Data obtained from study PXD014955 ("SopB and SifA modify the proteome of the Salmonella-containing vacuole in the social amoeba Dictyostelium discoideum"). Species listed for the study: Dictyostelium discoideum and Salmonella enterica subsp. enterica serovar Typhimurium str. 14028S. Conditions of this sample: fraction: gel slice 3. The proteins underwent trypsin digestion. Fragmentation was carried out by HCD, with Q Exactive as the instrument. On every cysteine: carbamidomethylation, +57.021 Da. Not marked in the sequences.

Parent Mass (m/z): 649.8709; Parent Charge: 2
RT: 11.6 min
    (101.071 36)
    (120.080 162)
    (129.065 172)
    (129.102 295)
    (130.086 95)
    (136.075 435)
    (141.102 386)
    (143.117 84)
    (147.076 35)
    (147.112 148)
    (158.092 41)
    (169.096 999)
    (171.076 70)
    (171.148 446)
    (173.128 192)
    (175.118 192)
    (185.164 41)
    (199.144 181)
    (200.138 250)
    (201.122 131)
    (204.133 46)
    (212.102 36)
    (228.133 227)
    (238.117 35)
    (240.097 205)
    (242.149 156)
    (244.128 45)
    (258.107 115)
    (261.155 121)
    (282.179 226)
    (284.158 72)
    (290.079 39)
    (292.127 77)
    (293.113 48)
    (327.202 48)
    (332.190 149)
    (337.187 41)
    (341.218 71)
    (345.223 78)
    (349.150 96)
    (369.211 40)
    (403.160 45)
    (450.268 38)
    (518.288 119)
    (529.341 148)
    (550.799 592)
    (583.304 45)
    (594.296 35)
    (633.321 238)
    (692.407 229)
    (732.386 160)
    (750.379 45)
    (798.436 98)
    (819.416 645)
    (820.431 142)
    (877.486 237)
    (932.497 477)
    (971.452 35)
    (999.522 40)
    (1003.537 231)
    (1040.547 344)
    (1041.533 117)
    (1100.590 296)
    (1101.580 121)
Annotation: 147.112 y1 +K | 261.155 y2 +N | 332.190 y3 +A | 518.288 y5 +SV | 633.321 y6 +D | 732.386 y7 +V | 819.416 y8 +S | 932.497 y9 +I | 1003.537 y10 +A | 1100.590 y11 +P | 550.799 y11++ | 199.144 b2 +VV | 129.102 y1-H2O | 130.086 y1-NH3 | 244.128 y2-NH3 | 171.148 a2 | 282.179 int(PAI) | 369.211 int(PAIS) | 583.304 int(PAISVD)
Peptide matches:
1. VVPAISVDSVANK, 0.99
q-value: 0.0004
Protein match: Protein disulfide-isomerase 2 (pdi2, Q54EN4)
Position in protein: 321-333
Precursor neutral mass: 1297.727 Da